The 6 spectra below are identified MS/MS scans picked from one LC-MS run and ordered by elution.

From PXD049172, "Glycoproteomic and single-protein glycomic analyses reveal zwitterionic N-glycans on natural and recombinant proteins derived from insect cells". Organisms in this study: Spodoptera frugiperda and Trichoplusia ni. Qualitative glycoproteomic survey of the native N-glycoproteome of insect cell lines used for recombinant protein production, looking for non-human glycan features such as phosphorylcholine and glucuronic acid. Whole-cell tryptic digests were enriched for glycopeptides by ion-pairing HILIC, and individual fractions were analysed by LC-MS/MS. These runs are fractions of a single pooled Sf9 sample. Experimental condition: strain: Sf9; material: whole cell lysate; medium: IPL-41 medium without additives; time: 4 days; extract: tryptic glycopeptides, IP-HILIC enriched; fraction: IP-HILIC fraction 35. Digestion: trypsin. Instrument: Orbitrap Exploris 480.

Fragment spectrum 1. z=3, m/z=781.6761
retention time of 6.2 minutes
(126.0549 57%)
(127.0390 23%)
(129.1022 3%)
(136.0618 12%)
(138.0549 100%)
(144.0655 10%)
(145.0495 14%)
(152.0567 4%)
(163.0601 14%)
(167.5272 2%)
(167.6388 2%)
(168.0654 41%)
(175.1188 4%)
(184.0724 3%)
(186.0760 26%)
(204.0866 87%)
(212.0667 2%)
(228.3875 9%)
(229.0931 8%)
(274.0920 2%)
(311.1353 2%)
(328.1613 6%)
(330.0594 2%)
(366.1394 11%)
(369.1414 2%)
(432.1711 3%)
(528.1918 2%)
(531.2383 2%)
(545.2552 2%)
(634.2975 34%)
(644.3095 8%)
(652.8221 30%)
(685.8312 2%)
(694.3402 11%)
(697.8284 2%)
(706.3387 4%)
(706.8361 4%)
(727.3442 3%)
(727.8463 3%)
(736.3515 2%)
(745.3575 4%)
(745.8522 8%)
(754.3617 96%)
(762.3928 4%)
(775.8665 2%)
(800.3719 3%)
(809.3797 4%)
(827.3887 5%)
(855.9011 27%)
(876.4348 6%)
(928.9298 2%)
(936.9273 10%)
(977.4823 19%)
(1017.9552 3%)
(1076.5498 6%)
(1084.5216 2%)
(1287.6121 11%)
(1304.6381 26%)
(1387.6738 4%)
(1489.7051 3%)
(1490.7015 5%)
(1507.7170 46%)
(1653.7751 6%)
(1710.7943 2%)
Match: NN(+1038.38)VTNKPC(+57.02)TTR
Assignment confidence: very likely, 90%
Competing matches: -
Explained intensity: 72%
Matched peaks:
(126.0549 57%) <n/a>
(127.0390 23%) <n/a>
(129.1022 3%) <n/a>
(136.0618 12%) <n/a>
(138.0549 100%) <ox HexNAc fragment>
(144.0655 10%) <ox HexNAc fragment>
(145.0495 14%) <n/a>
(152.0567 4%) <n/a>
(163.0601 14%) <n/a>
(167.5272 2%) <n/a>
(167.6388 2%) <n/a>
(168.0654 41%) <ox HexNAc-2H2O>
(175.1188 4%) <y1>
(184.0724 3%) <n/a>
(186.0760 26%) <ox HexNAc-H2O>
(204.0866 87%) <ox HexNAc>
(212.0667 2%) <b2-17>
(228.3875 9%) <n/a>
(229.0931 8%) <b2>
(274.0920 2%) <n/a>
(311.1353 2%) <b3-17>
(328.1613 6%) <b3>
(330.0594 2%) <n/a>
(366.1394 11%) <ox HexHexNAc>
(369.1414 2%) <n/a>
(432.1711 3%) <n/a>
(528.1918 2%) <ox Hex2HexNAc>
(531.2383 2%) <n/a>
(545.2552 2%) <n/a>
(634.2975 34%) <y5>
(644.3095 8%) <n/a>
(652.8221 30%) <Y0^2+>
(685.8312 2%) <n/a>
(694.3402 11%) <n/a>
(697.8284 2%) <n/a>
(706.3387 4%) <n/a>
(706.8361 4%) <n/a>
(727.3442 3%) <n/a>
(727.8463 3%) <n/a>
(736.3515 2%) <n/a>
(745.3575 4%) <n/a>
(745.8522 8%) <n/a>
(754.3617 96%) <Y1^2+>
(762.3928 4%) <y6>
(775.8665 2%) <n/a>
(800.3719 3%) <n/a>
(809.3797 4%) <n/a>
(827.3887 5%) <Y1+Fuc^2+>
(855.9011 27%) <Y2^2+>
(876.4348 6%) <y7>
(928.9298 2%) <Y2+Fuc^2+>
(936.9273 10%) <Y3^2+>
(977.4823 19%) <y8>
(1017.9552 3%) <Y4^2+>
(1076.5498 6%) <y9>
(1084.5216 2%) <n/a>
(1287.6121 11%) <n/a>
(1304.6381 26%) <Y0>
(1387.6738 4%) <n/a>
(1489.7051 3%) <n/a>
(1490.7015 5%) <n/a>
(1507.7170 46%) <Y1>
(1653.7751 6%) <Y1+Fuc>
(1710.7943 2%) <Y2>

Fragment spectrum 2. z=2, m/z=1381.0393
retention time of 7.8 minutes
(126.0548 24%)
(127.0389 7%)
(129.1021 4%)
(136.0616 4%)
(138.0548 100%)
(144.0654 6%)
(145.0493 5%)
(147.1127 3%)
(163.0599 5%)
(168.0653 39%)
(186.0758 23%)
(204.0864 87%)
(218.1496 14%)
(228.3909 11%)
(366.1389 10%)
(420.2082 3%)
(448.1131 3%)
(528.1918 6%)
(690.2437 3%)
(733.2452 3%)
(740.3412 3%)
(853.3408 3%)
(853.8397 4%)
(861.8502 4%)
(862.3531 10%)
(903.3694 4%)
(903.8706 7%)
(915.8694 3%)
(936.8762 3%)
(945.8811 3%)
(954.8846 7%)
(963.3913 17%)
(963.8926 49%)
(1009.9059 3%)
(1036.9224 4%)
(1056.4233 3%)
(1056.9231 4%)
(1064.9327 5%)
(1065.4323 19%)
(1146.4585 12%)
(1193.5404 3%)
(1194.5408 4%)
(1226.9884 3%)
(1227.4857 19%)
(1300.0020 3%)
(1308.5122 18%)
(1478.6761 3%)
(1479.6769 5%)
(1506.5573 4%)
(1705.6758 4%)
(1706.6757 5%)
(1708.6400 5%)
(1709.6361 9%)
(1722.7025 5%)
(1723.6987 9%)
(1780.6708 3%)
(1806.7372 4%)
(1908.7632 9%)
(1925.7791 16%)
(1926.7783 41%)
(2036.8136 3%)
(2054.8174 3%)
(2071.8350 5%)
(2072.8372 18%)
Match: C(+57.02)GDDGIDDRNN(+1038.38)ASDAK
Assignment confidence: very likely, 90%
Competing matches: -
Explained intensity: 50%
Matched peaks:
(126.0548 24%) <n/a>
(127.0389 7%) <n/a>
(129.1021 4%) <y1-18>
(136.0616 4%) <n/a>
(138.0548 100%) <ox HexNAc fragment>
(144.0654 6%) <ox HexNAc fragment>
(145.0493 5%) <n/a>
(147.1127 3%) <y1>
(163.0599 5%) <n/a>
(168.0653 39%) <ox HexNAc-2H2O>
(186.0758 23%) <ox HexNAc-H2O>
(204.0864 87%) <ox HexNAc>
(218.1496 14%) <y2>
(228.3909 11%) <n/a>
(366.1389 10%) <ox HexHexNAc>
(420.2082 3%) <y4>
(448.1131 3%) <b4>
(528.1918 6%) <ox Hex2HexNAc>
(690.2437 3%) <n/a>
(733.2452 3%) <b7>
(740.3412 3%) <n/a>
(853.3408 3%) <n/a>
(853.8397 4%) <n/a>
(861.8502 4%) <Y0^2+>
(862.3531 10%) <n/a>
(903.3694 4%) <n/a>
(903.8706 7%) <n/a>
(915.8694 3%) <n/a>
(936.8762 3%) <n/a>
(945.8811 3%) <n/a>
(954.8846 7%) <n/a>
(963.3913 17%) <Y1^2+>
(963.8926 49%) <n/a>
(1009.9059 3%) <n/a>
(1036.9224 4%) <n/a>
(1056.4233 3%) <n/a>
(1056.9231 4%) <n/a>
(1064.9327 5%) <Y2^2+>
(1065.4323 19%) <n/a>
(1146.4585 12%) <n/a>
(1193.5404 3%) <n/a>
(1194.5408 4%) <n/a>
(1226.9884 3%) <Y4^2+>
(1227.4857 19%) <n/a>
(1300.0020 3%) <n/a>
(1308.5122 18%) <n/a>
(1478.6761 3%) <n/a>
(1479.6769 5%) <n/a>
(1506.5573 4%) <n/a>
(1705.6758 4%) <n/a>
(1706.6757 5%) <n/a>
(1708.6400 5%) <n/a>
(1709.6361 9%) <n/a>
(1722.7025 5%) <Y0>
(1723.6987 9%) <Y0 isotope>
(1780.6708 3%) <n/a>
(1806.7372 4%) <n/a>
(1908.7632 9%) <n/a>
(1925.7791 16%) <Y1>
(1926.7783 41%) <n/a>
(2036.8136 3%) <n/a>
(2054.8174 3%) <n/a>
(2071.8350 5%) <Y1+Fuc>
(2072.8372 18%) <n/a>

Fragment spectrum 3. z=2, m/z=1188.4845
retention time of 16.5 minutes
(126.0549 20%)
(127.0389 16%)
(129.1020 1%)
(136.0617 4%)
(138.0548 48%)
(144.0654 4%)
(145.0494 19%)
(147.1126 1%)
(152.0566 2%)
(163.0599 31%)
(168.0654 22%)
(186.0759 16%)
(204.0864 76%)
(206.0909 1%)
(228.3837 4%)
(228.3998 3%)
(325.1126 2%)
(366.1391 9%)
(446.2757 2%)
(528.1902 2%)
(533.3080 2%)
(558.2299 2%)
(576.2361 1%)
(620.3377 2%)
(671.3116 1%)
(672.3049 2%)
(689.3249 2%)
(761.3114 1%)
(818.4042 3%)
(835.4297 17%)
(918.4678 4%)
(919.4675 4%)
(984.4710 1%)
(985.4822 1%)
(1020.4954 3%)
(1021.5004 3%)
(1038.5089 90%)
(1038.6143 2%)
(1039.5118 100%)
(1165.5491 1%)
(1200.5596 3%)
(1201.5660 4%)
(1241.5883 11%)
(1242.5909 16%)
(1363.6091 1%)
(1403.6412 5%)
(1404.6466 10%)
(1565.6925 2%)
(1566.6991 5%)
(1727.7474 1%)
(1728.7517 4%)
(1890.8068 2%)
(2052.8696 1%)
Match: TN(+1540.53)SSWLK
Assignment confidence: very likely, 90%
Competing matches: -
Explained intensity: 73%
Matched peaks:
(126.0549 20%) <n/a>
(127.0389 16%) <n/a>
(129.1020 1%) <y1-18>
(136.0617 4%) <n/a>
(138.0548 48%) <ox HexNAc fragment>
(144.0654 4%) <ox HexNAc fragment>
(145.0494 19%) <n/a>
(147.1126 1%) <y1>
(152.0566 2%) <n/a>
(163.0599 31%) <n/a>
(168.0654 22%) <ox HexNAc-2H2O>
(186.0759 16%) <ox HexNAc-H2O>
(204.0864 76%) <ox HexNAc>
(206.0909 1%) <n/a>
(228.3837 4%) <n/a>
(228.3998 3%) <n/a>
(325.1126 2%) <n/a>
(366.1391 9%) <ox HexHexNAc>
(446.2757 2%) <y3>
(528.1902 2%) <ox Hex2HexNAc>
(533.3080 2%) <y4>
(558.2299 2%) <b5-18>
(576.2361 1%) <b5>
(620.3377 2%) <y5>
(671.3116 1%) <b6-18>
(672.3049 2%) <n/a>
(689.3249 2%) <b6>
(761.3114 1%) <n/a>
(818.4042 3%) <n/a>
(835.4297 17%) <Y0>
(918.4678 4%) <n/a>
(919.4675 4%) <n/a>
(984.4710 1%) <n/a>
(985.4822 1%) <n/a>
(1020.4954 3%) <n/a>
(1021.5004 3%) <n/a>
(1038.5089 90%) <Y1>
(1038.6143 2%) <n/a>
(1039.5118 100%) <Y1 isotope>
(1165.5491 1%) <n/a>
(1200.5596 3%) <n/a>
(1201.5660 4%) <n/a>
(1241.5883 11%) <Y2>
(1242.5909 16%) <Y2 isotope>
(1363.6091 1%) <n/a>
(1403.6412 5%) <Y3>
(1404.6466 10%) <n/a>
(1565.6925 2%) <Y4>
(1566.6991 5%) <n/a>
(1727.7474 1%) <Y5>
(1728.7517 4%) <n/a>
(1890.8068 2%) <n/a>
(2052.8696 1%) <n/a>

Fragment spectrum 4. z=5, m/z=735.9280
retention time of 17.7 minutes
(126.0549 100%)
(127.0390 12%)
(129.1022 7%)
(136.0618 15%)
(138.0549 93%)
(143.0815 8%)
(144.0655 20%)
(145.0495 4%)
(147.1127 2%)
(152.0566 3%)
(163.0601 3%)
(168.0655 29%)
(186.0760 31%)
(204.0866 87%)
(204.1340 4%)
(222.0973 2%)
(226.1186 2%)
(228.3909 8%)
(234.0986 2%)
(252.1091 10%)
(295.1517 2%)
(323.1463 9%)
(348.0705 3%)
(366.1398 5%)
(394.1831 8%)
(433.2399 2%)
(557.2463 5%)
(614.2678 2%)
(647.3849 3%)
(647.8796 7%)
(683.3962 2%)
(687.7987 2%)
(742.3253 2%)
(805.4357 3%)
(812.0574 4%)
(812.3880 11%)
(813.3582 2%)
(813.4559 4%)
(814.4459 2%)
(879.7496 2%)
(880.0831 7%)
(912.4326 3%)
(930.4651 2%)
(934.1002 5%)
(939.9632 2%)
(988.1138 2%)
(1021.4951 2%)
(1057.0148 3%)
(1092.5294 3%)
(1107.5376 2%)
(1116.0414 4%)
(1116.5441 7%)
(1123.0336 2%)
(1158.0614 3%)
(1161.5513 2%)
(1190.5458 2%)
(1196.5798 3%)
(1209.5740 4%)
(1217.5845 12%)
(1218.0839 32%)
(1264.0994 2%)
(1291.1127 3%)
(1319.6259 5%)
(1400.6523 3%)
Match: GGHAAYGQAVNYHMVN(+1444.53)KSQAK
Assignment confidence: very likely, 90%
Competing matches: -
Explained intensity: 63%
Matched peaks:
(126.0549 100%) <n/a>
(127.0390 12%) <n/a>
(129.1022 7%) <y1-18>
(136.0618 15%) <n/a>
(138.0549 93%) <ox HexNAc fragment>
(143.0815 8%) <int AA>
(144.0655 20%) <ox HexNAc fragment>
(145.0495 4%) <n/a>
(147.1127 2%) <y1>
(152.0566 3%) <n/a>
(163.0601 3%) <n/a>
(168.0655 29%) <ox HexNAc-2H2O>
(186.0760 31%) <ox HexNAc-H2O>
(204.0866 87%) <ox HexNAc>
(204.1340 4%) <n/a>
(222.0973 2%) <n/a>
(226.1186 2%) <n/a>
(228.3909 8%) <n/a>
(234.0986 2%) <b3-18>
(252.1091 10%) <b3>
(295.1517 2%) <a4>
(323.1463 9%) <b4>
(348.0705 3%) <n/a>
(366.1398 5%) <ox HexHexNAc>
(394.1831 8%) <b5>
(433.2399 2%) <y4>
(557.2463 5%) <b6>
(614.2678 2%) <b7>
(647.3849 3%) <n/a>
(647.8796 7%) <n/a>
(683.3962 2%) <n/a>
(687.7987 2%) <n/a>
(742.3253 2%) <b8>
(805.4357 3%) <n/a>
(812.0574 4%) <Y1^3+>
(812.3880 11%) <Y1^3+ isotope>
(813.3582 2%) <b9>
(813.4559 4%) <n/a>
(814.4459 2%) <n/a>
(879.7496 2%) <Y2^3+>
(880.0831 7%) <n/a>
(912.4326 3%) <b10>
(930.4651 2%) <n/a>
(934.1002 5%) <n/a>
(939.9632 2%) <n/a>
(988.1138 2%) <n/a>
(1021.4951 2%) <n/a>
(1057.0148 3%) <n/a>
(1092.5294 3%) <n/a>
(1107.5376 2%) <n/a>
(1116.0414 4%) <Y0^2+>
(1116.5441 7%) <Y0^2+ isotope>
(1123.0336 2%) <n/a>
(1158.0614 3%) <n/a>
(1161.5513 2%) <n/a>
(1190.5458 2%) <n/a>
(1196.5798 3%) <n/a>
(1209.5740 4%) <n/a>
(1217.5845 12%) <Y1^2+>
(1218.0839 32%) <Y1^2+ isotope>
(1264.0994 2%) <n/a>
(1291.1127 3%) <n/a>
(1319.6259 5%) <n/a>
(1400.6523 3%) <n/a>

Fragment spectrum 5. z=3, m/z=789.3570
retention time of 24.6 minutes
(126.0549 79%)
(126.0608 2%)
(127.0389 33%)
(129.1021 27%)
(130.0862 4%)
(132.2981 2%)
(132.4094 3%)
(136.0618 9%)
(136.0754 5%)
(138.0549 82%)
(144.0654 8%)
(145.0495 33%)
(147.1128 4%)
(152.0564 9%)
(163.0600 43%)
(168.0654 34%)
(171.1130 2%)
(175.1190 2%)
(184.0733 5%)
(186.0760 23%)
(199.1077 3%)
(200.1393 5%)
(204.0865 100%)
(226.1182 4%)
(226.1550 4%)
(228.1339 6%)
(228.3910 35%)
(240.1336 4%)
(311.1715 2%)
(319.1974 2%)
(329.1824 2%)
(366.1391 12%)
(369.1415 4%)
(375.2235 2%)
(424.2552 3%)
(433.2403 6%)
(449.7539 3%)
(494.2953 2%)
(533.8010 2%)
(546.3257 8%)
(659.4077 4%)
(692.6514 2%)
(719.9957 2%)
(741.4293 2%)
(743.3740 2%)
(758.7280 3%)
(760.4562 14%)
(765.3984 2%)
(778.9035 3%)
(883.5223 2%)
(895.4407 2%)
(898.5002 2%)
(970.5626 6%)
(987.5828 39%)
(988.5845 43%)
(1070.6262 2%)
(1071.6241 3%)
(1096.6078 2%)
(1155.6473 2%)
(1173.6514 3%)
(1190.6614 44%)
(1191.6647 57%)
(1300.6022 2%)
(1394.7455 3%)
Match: NITIINATK with an N-glycan of composition HexNAc2Hex6 (+1378.476 Da); the site is not settled
Assignment confidence: very likely, 90%
Competing matches: -
Matched peaks:
(126.0549 79%) <n/a>
(126.0608 2%) <n/a>
(127.0389 33%) <n/a>
(129.1021 27%) <y1-18>
(130.0862 4%) <y1-17>
(132.2981 2%) <n/a>
(132.4094 3%) <n/a>
(136.0618 9%) <n/a>
(136.0754 5%) <n/a>
(138.0549 82%) <ox HexNAc fragment>
(144.0654 8%) <ox HexNAc fragment>
(145.0495 33%) <n/a>
(147.1128 4%) <y1>
(152.0564 9%) <n/a>
(163.0600 43%) <n/a>
(168.0654 34%) <ox HexNAc-2H2O>
(171.1130 2%) <n/a>
(175.1190 2%) <n/a>
(184.0733 5%) <n/a>
(186.0760 23%) <ox HexNAc-H2O>
(199.1077 3%) <n/a>
(200.1393 5%) <a2>
(204.0865 100%) <ox HexNAc>
(226.1182 4%) <n/a>
(226.1550 4%) <n/a>
(228.1339 6%) <b2>
(228.3910 35%) <n/a>
(240.1336 4%) <n/a>
(311.1715 2%) <b3-18>
(319.1974 2%) <y3>
(329.1824 2%) <b3>
(366.1391 12%) <ox HexHexNAc>
(369.1415 4%) <n/a>
(375.2235 2%) <n/a>
(424.2552 3%) <b4-18>
(433.2403 6%) <y4>
(449.7539 3%) <n/a>
(494.2953 2%) <Y0^2+>
(533.8010 2%) <n/a>
(546.3257 8%) <y5>
(659.4077 4%) <y6>
(692.6514 2%) <n/a>
(719.9957 2%) <n/a>
(741.4293 2%) <n/a>
(743.3740 2%) <n/a>
(758.7280 3%) <n/a>
(760.4562 14%) <y7>
(765.3984 2%) <n/a>
(778.9035 3%) <n/a>
(883.5223 2%) <n/a>
(895.4407 2%) <n/a>
(898.5002 2%) <n/a>
(970.5626 6%) <n/a>
(987.5828 39%) <Y0>
(988.5845 43%) <Y0 isotope>
(1070.6262 2%) <n/a>
(1071.6241 3%) <n/a>
(1096.6078 2%) <n/a>
(1155.6473 2%) <n/a>
(1173.6514 3%) <n/a>
(1190.6614 44%) <Y1>
(1191.6647 57%) <Y1 isotope>
(1300.6022 2%) <n/a>
(1394.7455 3%) <n/a>

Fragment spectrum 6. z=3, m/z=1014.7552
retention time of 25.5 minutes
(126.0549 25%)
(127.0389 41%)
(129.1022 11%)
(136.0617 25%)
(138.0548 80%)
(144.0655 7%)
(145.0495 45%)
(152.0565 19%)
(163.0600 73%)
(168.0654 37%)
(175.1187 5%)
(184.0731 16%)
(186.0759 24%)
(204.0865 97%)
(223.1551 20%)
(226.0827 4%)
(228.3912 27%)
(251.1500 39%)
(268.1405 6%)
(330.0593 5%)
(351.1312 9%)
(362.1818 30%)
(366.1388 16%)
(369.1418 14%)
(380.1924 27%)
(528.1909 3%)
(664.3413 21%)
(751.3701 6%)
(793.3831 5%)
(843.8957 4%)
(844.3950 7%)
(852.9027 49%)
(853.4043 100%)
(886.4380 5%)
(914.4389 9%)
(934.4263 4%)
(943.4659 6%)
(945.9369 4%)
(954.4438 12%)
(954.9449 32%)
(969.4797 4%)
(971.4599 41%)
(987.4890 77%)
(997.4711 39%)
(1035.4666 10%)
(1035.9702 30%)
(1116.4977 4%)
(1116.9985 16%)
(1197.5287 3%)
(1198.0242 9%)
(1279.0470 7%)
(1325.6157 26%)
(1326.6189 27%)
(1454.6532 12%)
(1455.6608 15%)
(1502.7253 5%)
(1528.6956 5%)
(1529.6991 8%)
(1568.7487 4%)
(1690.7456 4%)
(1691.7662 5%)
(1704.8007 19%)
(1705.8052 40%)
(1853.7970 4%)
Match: HLEPGTAC(+57.02)N(+1540.53)VTFR
Assignment confidence: very likely, 90%
Competing matches: -
Explained intensity: 43%
Protein match: Protein unzipped (LOC118273744, A0A2H1V3V6)
Matched peaks:
(126.0549 25%) <n/a>
(127.0389 41%) <n/a>
(129.1022 11%) <n/a>
(136.0617 25%) <n/a>
(138.0548 80%) <ox HexNAc fragment>
(144.0655 7%) <ox HexNAc fragment>
(145.0495 45%) <n/a>
(152.0565 19%) <n/a>
(163.0600 73%) <n/a>
(168.0654 37%) <ox HexNAc-2H2O>
(175.1187 5%) <y1>
(184.0731 16%) <n/a>
(186.0759 24%) <ox HexNAc-H2O>
(204.0865 97%) <ox HexNAc>
(223.1551 20%) <a2>
(226.0827 4%) <n/a>
(228.3912 27%) <n/a>
(251.1500 39%) <b2>
(268.1405 6%) <n/a>
(330.0593 5%) <n/a>
(351.1312 9%) <n/a>
(362.1818 30%) <b3-18>
(366.1388 16%) <ox HexHexNAc>
(369.1418 14%) <n/a>
(380.1924 27%) <b3>
(528.1909 3%) <ox Hex2HexNAc>
(664.3413 21%) <n/a>
(751.3701 6%) <Y0^2+>
(793.3831 5%) <n/a>
(843.8957 4%) <n/a>
(844.3950 7%) <n/a>
(852.9027 49%) <Y1^2+>
(853.4043 100%) <Y1^2+ isotope>
(886.4380 5%) <n/a>
(914.4389 9%) <n/a>
(934.4263 4%) <n/a>
(943.4659 6%) <n/a>
(945.9369 4%) <n/a>
(954.4438 12%) <Y2^2+>
(954.9449 32%) <n/a>
(969.4797 4%) <n/a>
(971.4599 41%) <n/a>
(987.4890 77%) <n/a>
(997.4711 39%) <n/a>
(1035.4666 10%) <Y3^2+>
(1035.9702 30%) <n/a>
(1116.4977 4%) <Y4^2+>
(1116.9985 16%) <n/a>
(1197.5287 3%) <Y5^2+>
(1198.0242 9%) <Y5^2+ isotope>
(1279.0470 7%) <n/a>
(1325.6157 26%) <n/a>
(1326.6189 27%) <n/a>
(1454.6532 12%) <n/a>
(1455.6608 15%) <n/a>
(1502.7253 5%) <n/a>
(1528.6956 5%) <n/a>
(1529.6991 8%) <n/a>
(1568.7487 4%) <n/a>
(1690.7456 4%) <n/a>
(1691.7662 5%) <n/a>
(1704.8007 19%) <Y1>
(1705.8052 40%) <n/a>
(1853.7970 4%) <n/a>